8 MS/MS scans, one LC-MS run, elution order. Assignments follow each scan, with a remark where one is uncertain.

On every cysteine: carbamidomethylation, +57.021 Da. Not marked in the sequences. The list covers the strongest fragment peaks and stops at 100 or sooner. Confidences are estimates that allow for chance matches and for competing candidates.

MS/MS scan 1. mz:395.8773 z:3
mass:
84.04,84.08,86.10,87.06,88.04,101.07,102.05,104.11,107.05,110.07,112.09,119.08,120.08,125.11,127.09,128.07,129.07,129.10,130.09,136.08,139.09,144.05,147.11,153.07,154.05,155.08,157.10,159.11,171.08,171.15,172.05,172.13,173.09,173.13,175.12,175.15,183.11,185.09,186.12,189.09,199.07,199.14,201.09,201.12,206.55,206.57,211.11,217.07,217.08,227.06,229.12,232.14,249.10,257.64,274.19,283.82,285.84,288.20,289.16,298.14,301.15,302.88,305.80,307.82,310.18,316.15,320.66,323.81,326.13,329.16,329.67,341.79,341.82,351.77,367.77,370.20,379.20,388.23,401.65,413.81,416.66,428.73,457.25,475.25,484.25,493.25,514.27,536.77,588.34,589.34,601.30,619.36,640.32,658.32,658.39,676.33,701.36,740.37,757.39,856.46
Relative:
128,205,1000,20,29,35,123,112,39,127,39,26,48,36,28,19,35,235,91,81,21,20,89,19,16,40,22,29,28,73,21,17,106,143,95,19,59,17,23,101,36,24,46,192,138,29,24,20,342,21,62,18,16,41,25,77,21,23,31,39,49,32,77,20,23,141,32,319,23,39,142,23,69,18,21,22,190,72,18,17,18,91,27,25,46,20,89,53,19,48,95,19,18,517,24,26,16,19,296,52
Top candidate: LSEVVGSGKD[Dehydrated]GR (high)
Elemental formula: C49H84N16O18 | Intensity explained: 66% | Backbone bonds with an ion: 11 of 11 | Residues whose order the peaks leave open: none
Fragment matches:
  175.12 y1+
  232.14 y2+
  329.16 y3+
  457.25 y4+
  514.27 y5+
  257.64 y5++
  601.30 y6+
  301.15 y6++
  658.32 y7+
  329.67 y7++
  757.39 y8+
  379.20 y8++
  856.46 y9+
  428.73 y9++
  493.25 y10++
  536.77 y11++
  201.12 b2+
  640.32 y7-H2O+
  320.66 y7-H2O++
  740.37 y8-NH3+
  370.20 y8-H2O++
  484.25 y10-H2O++
  183.11 b2-H2O+
  173.13 a2+
  129.10 int. VG-CO
  157.10 int. VG
  171.15 int. VV-CO
  186.12 int. GK
  189.09 int. SE-CO
  199.07 int. SE-H2O
  199.14 int. VV
  211.11 int. EV-H2O
  217.08 int. SE
  229.12 int. EV
  298.14 int. SEV-H2O
  316.15 int. SEV
  84.04 imm(E-H2O)
  84.08 imm(K-NH3)
  86.10 imm(L/I)
  102.05 imm(E)
  112.09 imm(R-NH3)

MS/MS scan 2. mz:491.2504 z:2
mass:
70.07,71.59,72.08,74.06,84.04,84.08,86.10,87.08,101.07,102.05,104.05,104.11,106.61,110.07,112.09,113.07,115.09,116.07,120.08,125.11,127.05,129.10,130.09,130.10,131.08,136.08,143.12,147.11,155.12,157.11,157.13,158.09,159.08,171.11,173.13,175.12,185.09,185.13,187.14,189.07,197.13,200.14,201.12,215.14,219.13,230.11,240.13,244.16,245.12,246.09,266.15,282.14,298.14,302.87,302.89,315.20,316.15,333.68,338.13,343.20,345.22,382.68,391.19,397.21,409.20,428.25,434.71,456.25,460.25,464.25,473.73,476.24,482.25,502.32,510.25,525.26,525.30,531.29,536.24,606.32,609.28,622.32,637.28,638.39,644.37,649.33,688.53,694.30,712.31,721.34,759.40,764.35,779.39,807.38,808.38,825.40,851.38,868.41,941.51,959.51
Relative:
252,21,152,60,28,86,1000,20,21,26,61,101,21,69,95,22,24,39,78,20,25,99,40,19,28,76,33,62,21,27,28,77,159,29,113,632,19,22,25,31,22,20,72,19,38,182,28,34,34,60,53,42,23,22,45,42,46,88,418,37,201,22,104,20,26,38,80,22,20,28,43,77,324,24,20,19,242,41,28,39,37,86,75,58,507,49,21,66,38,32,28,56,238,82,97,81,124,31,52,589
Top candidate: LSDIGEGIR with a sodium ion in place of a proton (+21.982 Da); the site is not settled (high)
Fragment matches:
  175.12 y1+
  345.22 y3+
  531.29 y5+
  266.15 y5++
  644.37 y6+
  391.19 y7++
  868.41 y8+
  434.71 y8++
  201.12 b2+
  338.13 b3+
  637.28 b6+
  694.30 b7+
  807.38 b8+
  157.11 y1-H2O+
  158.09 y1-NH3+
  456.25 y4-H2O+
  764.35 y7-NH3+
  382.68 y7-NH3++
  851.38 y8-NH3+
  173.13 a2+
  609.28 a6+
  779.39 a8+
  482.25 prec-H2O++
  143.12 int. IG-CO
  171.11 int. IG
  84.04 imm(E-H2O)
  86.10 imm(L/I)
  102.05 imm(E)
  112.09 imm(R-NH3)

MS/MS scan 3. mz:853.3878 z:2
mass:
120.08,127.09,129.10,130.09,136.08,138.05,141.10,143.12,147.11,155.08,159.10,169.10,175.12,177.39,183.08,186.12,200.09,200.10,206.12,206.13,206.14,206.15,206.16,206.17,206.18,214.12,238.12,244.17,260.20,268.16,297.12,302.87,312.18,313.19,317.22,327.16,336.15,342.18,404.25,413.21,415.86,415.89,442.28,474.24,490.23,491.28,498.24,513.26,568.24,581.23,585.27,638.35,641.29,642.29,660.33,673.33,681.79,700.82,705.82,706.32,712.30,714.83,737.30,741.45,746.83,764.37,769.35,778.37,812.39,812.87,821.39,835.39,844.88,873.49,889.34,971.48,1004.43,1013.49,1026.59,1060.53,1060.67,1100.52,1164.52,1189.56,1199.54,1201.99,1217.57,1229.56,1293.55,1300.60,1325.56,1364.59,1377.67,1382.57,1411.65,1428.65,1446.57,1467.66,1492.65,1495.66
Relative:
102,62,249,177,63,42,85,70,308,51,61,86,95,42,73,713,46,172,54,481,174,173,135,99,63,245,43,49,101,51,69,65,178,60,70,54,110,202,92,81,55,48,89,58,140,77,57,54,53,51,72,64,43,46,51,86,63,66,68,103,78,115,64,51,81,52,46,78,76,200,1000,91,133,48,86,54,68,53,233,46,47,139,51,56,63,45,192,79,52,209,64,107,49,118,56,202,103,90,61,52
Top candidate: NVQAEEM[Oxidation]VEFSSGLK and a sodium ion in place of a proton (+21.982 Da), position not fixed by the fragments (high)
Fragment matches:
  147.11 y1+
  260.20 y2+
  317.22 y3+
  404.25 y4+
  491.28 y5+
  638.35 y6+
  1013.49 y9+
  1164.52 y10+
  1293.55 y11+
  1364.59 y12+
  1492.65 y13+
  746.83 y13++
  214.12 b2+
  342.18 b3+
  413.21 b4+
  1446.57 b13+
  129.10 y1-H2O+
  130.09 y1-NH3+
  498.24 y9-H2O++
  1100.52 y10-CH4SO+
  1229.56 y11-CH4SO+
  1300.60 y12-CH4SO+
  1428.65 y13-CH4SO+
  714.83 y13-CH4SO++
  1004.43 b9-CH4SO+
  1325.56 b12-CH4SO+
  1382.57 b13-CH4SO+
  1495.66 b14-CH4SO+
  186.12 a2+
  821.39 prec-CH4SO++
  844.88 prec-NH3++
  120.08 imm(F)

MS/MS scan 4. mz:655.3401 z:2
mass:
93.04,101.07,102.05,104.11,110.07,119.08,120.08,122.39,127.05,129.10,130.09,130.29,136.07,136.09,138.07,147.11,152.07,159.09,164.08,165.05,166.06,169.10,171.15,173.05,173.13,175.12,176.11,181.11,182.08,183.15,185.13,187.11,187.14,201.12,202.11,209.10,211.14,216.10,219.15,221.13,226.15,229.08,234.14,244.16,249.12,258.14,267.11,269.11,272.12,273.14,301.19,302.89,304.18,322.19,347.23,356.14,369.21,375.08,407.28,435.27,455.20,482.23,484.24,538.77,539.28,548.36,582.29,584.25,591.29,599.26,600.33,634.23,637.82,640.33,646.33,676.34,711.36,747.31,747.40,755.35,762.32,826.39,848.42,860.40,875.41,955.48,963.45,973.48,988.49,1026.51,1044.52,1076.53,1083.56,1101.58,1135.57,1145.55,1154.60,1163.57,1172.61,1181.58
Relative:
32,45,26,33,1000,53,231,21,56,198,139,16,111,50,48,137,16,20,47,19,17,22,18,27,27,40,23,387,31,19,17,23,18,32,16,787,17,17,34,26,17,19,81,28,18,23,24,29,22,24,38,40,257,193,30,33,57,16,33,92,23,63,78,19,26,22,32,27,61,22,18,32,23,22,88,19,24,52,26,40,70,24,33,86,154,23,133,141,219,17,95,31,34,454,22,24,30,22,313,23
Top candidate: HALIIYDDLSK with a sodium ion in place of a proton (+21.982 Da); the site is not settled (high)
Fragment matches:
  147.11 y1+
  234.14 y2+
  347.23 y3+
  599.26 y5+
  762.32 y6+
  875.41 y7+
  988.49 y8+
  1101.58 y9+
  1172.61 y10+
  209.10 b2+
  322.19 b3+
  435.27 b4+
  548.36 b5+
  848.42 b7+
  963.45 b8+
  482.23 b8++
  1076.53 b9+
  538.77 b9++
  1163.57 b10+
  582.29 b10++
  129.10 y1-H2O+
  130.09 y1-NH3+
  1083.56 y9-H2O+
  1154.60 y10-H2O+
  304.18 b3-H2O+
  1145.55 b10-H2O+
  181.11 a2+
  407.28 a4+
  1135.57 a10+
  646.33 prec-H2O++
  173.13 int. LS-CO
  185.13 int. AL
  201.12 int. LS
  110.07 imm(H)
  136.07 imm(Y)

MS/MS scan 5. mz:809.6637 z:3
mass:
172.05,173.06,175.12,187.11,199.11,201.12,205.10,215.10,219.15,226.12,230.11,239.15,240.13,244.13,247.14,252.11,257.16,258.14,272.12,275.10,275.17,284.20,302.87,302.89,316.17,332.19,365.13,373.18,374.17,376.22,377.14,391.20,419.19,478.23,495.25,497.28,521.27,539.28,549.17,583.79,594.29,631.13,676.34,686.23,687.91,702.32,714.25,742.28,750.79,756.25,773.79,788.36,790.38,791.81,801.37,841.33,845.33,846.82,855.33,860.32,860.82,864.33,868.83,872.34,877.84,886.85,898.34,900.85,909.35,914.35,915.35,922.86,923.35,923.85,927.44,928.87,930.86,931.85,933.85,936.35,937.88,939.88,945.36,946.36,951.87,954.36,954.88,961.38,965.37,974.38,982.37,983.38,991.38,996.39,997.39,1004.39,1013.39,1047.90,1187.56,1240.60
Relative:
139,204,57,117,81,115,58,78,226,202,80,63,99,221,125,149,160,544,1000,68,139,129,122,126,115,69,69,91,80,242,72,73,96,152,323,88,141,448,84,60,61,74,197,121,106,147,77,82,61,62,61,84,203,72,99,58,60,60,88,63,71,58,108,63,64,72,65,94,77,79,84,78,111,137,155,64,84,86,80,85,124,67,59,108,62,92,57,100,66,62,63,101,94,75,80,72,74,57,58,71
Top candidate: GDVFTCSVMHEALHNHYTQK and an iron(III) ion in place of three protons (+52.911 Da), position not fixed by the fragments (high)
Fragment matches:
  275.17 y2+
  376.22 y3+
  539.28 y4+
  676.34 y5+
  790.38 y6+
  927.44 y7+
  173.06 b2+
  272.12 b3+
  419.19 b4+
  257.16 y2-H2O+
  258.14 y2-NH3+
  521.27 y4-H2O+
  996.39 y16-NH3++
  244.13 a3+
  391.20 a4+

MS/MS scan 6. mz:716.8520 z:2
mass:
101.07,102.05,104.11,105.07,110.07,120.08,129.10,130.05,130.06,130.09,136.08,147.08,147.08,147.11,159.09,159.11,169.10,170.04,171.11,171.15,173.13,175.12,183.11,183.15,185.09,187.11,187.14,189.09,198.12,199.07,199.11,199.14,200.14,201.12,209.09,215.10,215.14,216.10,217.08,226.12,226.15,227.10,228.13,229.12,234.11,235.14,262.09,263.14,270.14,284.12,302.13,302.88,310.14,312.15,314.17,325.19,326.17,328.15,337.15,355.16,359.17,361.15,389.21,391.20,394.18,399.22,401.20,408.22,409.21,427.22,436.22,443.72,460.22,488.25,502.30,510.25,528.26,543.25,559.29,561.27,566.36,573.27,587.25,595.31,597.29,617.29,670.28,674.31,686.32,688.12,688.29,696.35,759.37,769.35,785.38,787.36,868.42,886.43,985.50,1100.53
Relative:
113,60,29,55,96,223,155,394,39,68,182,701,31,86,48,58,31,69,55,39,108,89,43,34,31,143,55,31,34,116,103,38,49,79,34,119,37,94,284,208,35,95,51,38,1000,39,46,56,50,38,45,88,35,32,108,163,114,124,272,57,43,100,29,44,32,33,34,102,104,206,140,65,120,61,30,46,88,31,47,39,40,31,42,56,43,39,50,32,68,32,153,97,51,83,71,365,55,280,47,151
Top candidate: TPEVTCVVVDVSQ (very high)
Elemental formula: C60H101N15O23S | Intensity explained: 63% | Backbone bonds with an ion: 11 of 12 | Cleavage: one end was not made by the enzyme | Residues whose order the peaks leave open: T1-P2
Fragment matches:
  147.08 y1+
  234.11 y2+
  199.11 b2+
  328.15 b3+
  427.22 b4+
  528.26 b5+
  688.29 b6+
  787.36 b7+
  886.43 b8+
  985.50 b9+
  1100.53 b10+
  130.05 y1-NH3+
  216.10 y2-H2O+
  217.08 y2-NH3+
  310.14 b3-H2O+
  409.21 b4-H2O+
  510.25 b5-H2O+
  670.28 b6-H2O+
  769.35 b7-H2O+
  868.42 b8-H2O+
  171.11 a2+
  399.22 a4+
  759.37 a7+
  159.11 int. VS-CO
  169.10 int. VS-H2O
  171.15 int. VV-CO
  173.13 int. VT-CO
  183.11 int. VT-H2O
  187.11 int. VS
  199.14 int. VV
  201.12 int. VT
  209.09 int. PE-H2O
  215.10 int. VD
  227.10 int. PE
  229.12 int. EV
  262.09 int. TC
  284.12 int. DVS-H2O
  302.13 int. DVS
  314.17 int. VVD
  326.17 int. PEV
  359.17 int. CVV
  361.15 int. VTC
  401.20 int. VDVS
  460.22 int. VTCV
  587.25 int. PEVTC
  686.32 int. PEVTCV
  101.07 imm(Q)
  102.05 imm(E)

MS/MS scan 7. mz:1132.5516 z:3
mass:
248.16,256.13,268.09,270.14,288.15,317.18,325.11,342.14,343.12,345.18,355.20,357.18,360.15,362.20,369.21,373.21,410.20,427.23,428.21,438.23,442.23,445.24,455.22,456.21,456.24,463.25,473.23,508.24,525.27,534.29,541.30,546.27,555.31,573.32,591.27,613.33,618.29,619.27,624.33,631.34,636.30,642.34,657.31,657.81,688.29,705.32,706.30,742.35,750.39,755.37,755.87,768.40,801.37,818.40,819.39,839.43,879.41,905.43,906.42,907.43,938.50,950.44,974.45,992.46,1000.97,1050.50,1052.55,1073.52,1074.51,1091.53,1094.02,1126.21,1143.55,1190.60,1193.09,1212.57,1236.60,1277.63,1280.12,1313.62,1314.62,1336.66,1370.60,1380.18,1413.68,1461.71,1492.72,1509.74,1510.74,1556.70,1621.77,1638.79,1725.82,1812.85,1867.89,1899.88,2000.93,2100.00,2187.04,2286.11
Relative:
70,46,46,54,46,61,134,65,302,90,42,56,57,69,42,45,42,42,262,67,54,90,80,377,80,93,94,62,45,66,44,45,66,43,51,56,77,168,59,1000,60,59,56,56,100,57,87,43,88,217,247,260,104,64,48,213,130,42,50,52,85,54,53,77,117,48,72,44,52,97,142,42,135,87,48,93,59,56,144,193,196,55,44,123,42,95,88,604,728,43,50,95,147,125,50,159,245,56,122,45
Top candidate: QSSGLYSLSSVVSVTSSSQ[Deamidated]PVTCNVAHPATNTK at M+1 (high)
Elemental formula: C142H232N40O54S | Intensity explained: 81% | Backbone bonds with an ion: 27 of 32 | Residues whose order the peaks leave open: Q1-G4, P20-V21, T32-K33
Fragment matches:
  248.16 y2+
  362.20 y3+
  463.25 y4+
  534.29 y5+
  631.34 y6+
  768.40 y7+
  839.43 y8+
  938.50 y9+
  1052.55 y10+
  1212.57 y11+
  1313.62 y12+
  657.31 y12++
  1509.74 y14+
  755.37 y14++
  1638.79 y15+
  1725.82 y16+
  1812.85 y17+
  1899.88 y18+
  950.44 y18++
  2000.93 y19+
  1000.97 y19++
  2100.00 y20+
  1050.50 y20++
  2187.04 y21+
  1094.02 y21++
  2286.11 y22+
  1143.55 y22++
  1193.09 y23++
  1236.60 y24++
  1280.12 y25++
  1336.66 y26++
  1380.18 y27++
  1461.71 y28++
  360.15 b4+
  473.23 b5+
  636.30 b6+
  345.18 y3-NH3+
  445.24 y4-H2O+
  613.33 y6-H2O+
  750.39 y7-H2O+
  1492.72 y14-NH3+
  1621.77 y15-NH3+
  342.14 b4-H2O+
  343.12 b4-NH3+
  455.22 b5-H2O+
  456.21 b5-NH3+
  618.29 b6-H2O+
  619.27 b6-NH3+
  705.32 b7-H2O+
  706.30 b7-NH3+
  818.40 b8-H2O+
  819.39 b8-NH3+
  905.43 b9-H2O+
  906.42 b9-NH3+
  992.46 b10-H2O+
  1091.53 b11-H2O+
  1190.60 b12-H2O+
  1277.63 b13-H2O+
  1867.89 b19-H2O+
  1126.21 prec-H2O+++
  270.14 int. PAT
  288.15 int. SLS
  373.21 int. SSVV
  657.81 y12++ isotope
  755.87 y14++ isotope
  907.43 b9-NH3+ isotope
  1314.62 y12+ isotope
  1510.74 y14+ isotope

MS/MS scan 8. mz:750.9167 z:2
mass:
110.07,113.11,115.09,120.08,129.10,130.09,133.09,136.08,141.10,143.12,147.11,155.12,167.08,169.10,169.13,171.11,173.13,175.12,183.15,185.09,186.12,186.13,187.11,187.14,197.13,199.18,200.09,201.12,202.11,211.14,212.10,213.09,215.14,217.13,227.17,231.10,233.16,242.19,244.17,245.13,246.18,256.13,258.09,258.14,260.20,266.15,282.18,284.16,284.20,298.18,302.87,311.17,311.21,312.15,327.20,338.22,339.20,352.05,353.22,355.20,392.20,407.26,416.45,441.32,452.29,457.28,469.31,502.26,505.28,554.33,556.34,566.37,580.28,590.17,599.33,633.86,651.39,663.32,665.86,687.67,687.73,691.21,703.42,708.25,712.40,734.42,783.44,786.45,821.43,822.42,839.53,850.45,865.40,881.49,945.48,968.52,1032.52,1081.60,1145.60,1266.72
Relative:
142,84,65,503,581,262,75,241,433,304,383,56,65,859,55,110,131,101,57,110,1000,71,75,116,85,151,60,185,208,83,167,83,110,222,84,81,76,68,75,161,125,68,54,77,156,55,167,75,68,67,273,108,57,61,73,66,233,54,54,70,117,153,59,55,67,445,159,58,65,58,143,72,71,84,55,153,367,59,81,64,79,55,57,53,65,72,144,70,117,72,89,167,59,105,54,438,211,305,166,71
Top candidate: no reliable match

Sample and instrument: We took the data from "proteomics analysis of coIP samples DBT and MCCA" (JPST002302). The sample was taken from Mus musculus. The sample: genotype: wild type; treatment: anti-DBT antibody pull-down. Proteolysis: trypsin. The measurements used Q Exactive as the mass spectrometer and HCD for fragmentation.